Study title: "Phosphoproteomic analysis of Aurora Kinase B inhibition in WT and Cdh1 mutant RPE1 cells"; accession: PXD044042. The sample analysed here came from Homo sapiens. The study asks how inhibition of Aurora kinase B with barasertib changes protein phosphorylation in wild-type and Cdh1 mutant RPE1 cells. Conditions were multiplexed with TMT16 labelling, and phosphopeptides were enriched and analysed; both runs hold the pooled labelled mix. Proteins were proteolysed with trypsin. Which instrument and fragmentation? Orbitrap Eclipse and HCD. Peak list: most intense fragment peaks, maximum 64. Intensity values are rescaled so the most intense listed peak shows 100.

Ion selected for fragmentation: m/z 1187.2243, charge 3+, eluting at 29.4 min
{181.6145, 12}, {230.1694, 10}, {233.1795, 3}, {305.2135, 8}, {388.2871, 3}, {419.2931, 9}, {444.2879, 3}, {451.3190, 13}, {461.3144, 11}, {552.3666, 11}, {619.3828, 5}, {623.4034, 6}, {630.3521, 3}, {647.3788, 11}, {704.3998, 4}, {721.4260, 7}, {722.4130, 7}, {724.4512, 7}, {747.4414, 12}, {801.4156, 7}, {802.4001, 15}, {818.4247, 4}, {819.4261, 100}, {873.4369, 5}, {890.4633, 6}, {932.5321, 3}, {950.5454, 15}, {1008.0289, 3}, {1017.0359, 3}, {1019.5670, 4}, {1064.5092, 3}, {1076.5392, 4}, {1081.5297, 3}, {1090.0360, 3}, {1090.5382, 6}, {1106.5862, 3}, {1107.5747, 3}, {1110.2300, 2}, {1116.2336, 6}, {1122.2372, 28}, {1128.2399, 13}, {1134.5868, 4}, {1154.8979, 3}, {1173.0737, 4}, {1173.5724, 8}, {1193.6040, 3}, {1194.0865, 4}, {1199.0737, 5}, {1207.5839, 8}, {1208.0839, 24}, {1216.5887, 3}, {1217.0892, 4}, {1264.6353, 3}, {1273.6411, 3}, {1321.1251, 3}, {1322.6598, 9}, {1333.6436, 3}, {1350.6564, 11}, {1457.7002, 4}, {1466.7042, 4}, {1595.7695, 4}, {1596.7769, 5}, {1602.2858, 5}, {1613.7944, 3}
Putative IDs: {"[+304.2071]-RGEGDAPFSEPGTTSTQRPS[+79.9663]S[+79.9663]PETATK[+304.2071]": "low", "[+304.2071]-RGEGDAPFSEPGTTS[+79.9663]TQRPSS[+79.9663]PETATK[+304.2071]": "very low", "[+304.2071]-RGEGDAPFSEPGT[+79.9663]TSTQRPSS[+79.9663]PETATK[+304.2071]": "very low", "[+304.2071]-RGEGDAPFSEPGTT[+79.9663]STQRPSS[+79.9663]PETATK[+304.2071]": "very low"}
Protein: Serine/arginine repetitive matrix protein 2 (SRRM2, Q9UQ35)
Location: 303-329
Protein's organism: Homo sapiens
Peak identities (best match):
| m/z | ion |
|---|---|
| 305.2135 | intact tag |
| 451.3190 | y1 |
| 461.3144 | b1 |
| 552.3666 | y2 |
| 619.3828 | a3 |
| 623.4034 | y3 |
| 630.3521 | b3-NH3 |
| 647.3788 | b3 |
| 704.3998 | b4 |
| 724.4512 | y4 |
| 801.4156 | b5-H2O |
| 802.4001 | b5-NH3 |
| 819.4261 | b5 |
| 873.4369 | b6-NH3 |
| 890.4633 | b6 |
| 932.5321 | y6-H2O |
| 950.5454 | y6 |
| 1019.5670 | y7-H3PO4 |
| 1081.5297 | b18-NH3(2+) |
| 1090.0360 | b18(2+) |
| 1090.5382 | b18(2+) isotope |
| 1106.5862 | a8 |
| 1134.5868 | b8 |
| 1173.0737 | b20-H3PO4(2+) |
| 1173.5724 | b20-H3PO4(2+) isotope |
| 1322.6598 | a10 |
| 1333.6436 | b10-NH3 |
| 1350.6564 | b10 |